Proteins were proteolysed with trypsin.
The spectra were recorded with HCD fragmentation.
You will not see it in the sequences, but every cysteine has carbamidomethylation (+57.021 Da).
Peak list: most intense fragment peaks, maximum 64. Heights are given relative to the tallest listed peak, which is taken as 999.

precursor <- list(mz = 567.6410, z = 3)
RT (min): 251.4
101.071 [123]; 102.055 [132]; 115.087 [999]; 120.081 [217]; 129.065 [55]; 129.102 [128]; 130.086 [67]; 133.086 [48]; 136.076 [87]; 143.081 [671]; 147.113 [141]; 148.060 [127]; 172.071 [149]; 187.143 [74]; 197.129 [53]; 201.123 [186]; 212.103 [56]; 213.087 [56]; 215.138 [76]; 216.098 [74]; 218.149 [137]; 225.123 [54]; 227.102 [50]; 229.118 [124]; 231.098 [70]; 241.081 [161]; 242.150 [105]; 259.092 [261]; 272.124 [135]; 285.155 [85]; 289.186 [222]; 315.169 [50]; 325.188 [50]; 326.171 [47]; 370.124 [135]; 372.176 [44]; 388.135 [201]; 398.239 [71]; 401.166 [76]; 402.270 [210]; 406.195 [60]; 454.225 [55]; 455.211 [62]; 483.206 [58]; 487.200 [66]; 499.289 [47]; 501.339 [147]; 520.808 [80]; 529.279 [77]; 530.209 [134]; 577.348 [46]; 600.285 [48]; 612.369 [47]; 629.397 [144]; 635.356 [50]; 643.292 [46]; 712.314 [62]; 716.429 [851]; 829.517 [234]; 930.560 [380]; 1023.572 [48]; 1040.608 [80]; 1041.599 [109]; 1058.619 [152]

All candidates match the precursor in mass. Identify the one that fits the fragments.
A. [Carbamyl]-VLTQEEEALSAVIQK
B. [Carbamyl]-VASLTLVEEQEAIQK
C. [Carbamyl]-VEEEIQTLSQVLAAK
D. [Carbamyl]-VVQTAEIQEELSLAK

Answer: C

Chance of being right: 0.99
Matched peaks:
147.113	y(1)
218.149	y(2)
289.186	y(3)
402.270	y(4)
501.339	y(5)
629.397	y(6)
716.429	y(7)
829.517	y(8)
930.560	y(9)
1058.619	y(10)
143.081	b(1)
272.124	b(2)
401.166	b(3)
530.209	b(4)
643.292	b(5)
129.102	y(1)-H2O
130.086	y(1)-NH3
201.123	y(2)-NH3
612.369	y(6)-NH3
1040.608	y(10)-H2O
1041.599	y(10)-NH3
520.808	y(10)-H2O++
577.348	y(11)-H2O++
115.087	a(1)
187.143	internal TL-CO
197.129	internal TL-H2O
215.138	internal TL
216.098	internal SQ
231.098	internal EE-CO
241.081	internal EE-H2O
242.150	internal IQ
259.092	internal EE
370.124	internal EEE-H2O
372.176	internal EEI
388.135	internal EEE
101.071	imm. Q
102.055	imm. E